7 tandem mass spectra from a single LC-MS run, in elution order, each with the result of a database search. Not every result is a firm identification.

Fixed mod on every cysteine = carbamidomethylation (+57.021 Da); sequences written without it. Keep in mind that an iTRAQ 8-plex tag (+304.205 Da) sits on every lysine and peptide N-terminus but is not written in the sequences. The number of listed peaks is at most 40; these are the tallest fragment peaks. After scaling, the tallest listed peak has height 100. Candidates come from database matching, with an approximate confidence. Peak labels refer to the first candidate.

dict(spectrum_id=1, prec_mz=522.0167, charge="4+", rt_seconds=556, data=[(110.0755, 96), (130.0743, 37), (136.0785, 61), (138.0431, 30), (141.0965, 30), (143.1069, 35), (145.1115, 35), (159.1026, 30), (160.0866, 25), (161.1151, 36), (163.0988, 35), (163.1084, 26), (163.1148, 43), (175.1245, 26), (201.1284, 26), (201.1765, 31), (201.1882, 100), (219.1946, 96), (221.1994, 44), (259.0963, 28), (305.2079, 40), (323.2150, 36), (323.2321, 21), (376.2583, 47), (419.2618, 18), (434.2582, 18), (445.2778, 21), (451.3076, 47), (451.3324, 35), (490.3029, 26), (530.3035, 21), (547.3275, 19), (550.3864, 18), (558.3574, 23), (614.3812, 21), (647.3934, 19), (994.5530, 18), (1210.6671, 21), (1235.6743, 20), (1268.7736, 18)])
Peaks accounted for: none made
Proposed peptides: no reliable match

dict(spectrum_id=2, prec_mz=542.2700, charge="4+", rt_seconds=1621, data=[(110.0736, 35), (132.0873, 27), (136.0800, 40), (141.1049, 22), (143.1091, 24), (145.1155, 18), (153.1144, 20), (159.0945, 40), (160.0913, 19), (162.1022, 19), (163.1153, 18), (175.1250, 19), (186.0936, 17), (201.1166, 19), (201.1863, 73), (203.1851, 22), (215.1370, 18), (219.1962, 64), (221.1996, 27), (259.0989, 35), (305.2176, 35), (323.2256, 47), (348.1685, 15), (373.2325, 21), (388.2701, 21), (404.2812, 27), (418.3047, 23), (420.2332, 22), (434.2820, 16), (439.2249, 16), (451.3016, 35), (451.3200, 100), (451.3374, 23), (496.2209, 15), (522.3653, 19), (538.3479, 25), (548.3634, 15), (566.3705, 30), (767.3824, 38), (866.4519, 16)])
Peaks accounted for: none made
Proposed peptides: unknown

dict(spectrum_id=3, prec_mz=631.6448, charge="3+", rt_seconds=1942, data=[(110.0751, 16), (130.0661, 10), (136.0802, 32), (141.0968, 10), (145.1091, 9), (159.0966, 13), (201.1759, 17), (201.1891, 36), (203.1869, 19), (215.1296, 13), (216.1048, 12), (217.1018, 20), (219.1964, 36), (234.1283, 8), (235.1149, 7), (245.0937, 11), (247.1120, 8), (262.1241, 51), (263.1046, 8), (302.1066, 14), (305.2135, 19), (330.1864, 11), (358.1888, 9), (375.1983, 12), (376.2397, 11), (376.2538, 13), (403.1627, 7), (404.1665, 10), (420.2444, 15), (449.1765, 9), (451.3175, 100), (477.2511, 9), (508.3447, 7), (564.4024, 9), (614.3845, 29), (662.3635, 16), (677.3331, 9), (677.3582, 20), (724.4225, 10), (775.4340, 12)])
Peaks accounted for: none made
Proposed peptides: unknown

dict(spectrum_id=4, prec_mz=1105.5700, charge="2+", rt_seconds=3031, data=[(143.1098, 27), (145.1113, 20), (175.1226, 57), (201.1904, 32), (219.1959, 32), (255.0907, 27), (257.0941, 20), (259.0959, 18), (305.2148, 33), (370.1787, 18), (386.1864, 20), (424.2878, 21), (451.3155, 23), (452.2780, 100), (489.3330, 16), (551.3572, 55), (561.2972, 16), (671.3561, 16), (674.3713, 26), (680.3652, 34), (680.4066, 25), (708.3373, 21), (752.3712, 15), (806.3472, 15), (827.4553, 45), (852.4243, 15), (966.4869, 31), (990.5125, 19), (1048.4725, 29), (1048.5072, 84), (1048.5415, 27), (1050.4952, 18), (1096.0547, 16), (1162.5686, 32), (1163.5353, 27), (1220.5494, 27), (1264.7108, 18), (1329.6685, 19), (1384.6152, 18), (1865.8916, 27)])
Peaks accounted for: none made
Proposed peptides: unidentified

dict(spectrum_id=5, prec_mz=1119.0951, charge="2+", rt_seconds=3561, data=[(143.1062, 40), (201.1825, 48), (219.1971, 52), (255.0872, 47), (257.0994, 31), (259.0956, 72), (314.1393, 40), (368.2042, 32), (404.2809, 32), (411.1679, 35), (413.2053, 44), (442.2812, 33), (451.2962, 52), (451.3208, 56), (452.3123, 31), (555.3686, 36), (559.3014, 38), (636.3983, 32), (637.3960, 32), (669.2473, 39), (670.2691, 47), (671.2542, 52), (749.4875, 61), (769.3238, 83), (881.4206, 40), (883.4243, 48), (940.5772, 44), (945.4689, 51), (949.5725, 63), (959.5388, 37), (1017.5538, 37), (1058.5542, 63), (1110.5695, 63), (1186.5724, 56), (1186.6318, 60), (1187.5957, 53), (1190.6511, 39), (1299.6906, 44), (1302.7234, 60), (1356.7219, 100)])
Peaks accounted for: none made
Proposed peptides: unknown

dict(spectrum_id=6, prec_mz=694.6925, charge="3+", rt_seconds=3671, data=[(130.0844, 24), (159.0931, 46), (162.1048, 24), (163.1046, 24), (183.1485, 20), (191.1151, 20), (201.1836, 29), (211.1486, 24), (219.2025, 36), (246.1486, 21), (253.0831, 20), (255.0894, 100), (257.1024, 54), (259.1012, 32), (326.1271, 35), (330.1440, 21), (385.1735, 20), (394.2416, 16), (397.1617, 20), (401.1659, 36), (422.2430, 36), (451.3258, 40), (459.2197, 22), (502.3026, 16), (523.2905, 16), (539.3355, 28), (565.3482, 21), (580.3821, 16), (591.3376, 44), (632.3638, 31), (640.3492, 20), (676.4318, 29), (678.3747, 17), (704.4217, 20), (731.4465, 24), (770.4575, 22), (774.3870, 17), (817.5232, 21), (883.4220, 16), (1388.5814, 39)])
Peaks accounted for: none made
Proposed peptides: not identified

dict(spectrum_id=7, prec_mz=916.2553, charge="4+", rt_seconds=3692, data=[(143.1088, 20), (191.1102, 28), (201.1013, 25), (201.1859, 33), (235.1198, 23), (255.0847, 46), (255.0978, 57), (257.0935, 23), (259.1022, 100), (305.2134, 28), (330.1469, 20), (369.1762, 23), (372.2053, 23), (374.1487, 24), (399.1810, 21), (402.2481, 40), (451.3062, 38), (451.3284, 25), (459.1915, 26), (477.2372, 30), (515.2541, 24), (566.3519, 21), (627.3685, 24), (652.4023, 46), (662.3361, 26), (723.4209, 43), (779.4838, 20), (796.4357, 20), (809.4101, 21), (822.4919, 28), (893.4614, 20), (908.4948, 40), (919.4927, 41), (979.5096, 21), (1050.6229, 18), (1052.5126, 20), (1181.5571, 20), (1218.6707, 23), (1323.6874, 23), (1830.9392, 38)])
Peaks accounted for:
| m/z | ion |
|---|---|
| 305.21 | cleaved tag |
| 652.40 | b3 |
| 908.49 | y7 |
| 919.49 | b14 2+ |
Proposed peptides:
1. HIPAGNPQELSFIEKDVRNYITQEVR (40%)

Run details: The analysed material came from Arachis hypogaea. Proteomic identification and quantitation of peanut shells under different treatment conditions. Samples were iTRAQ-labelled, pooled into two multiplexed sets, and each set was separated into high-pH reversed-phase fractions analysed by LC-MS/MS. The sample: run type: fraction series; material: shell; extract: high-pH reversed-phase peptide fraction; itraq channels: mixed treatment conditions. Proteolysis: trypsin. Mass spectrometer used: TripleTOF 5600.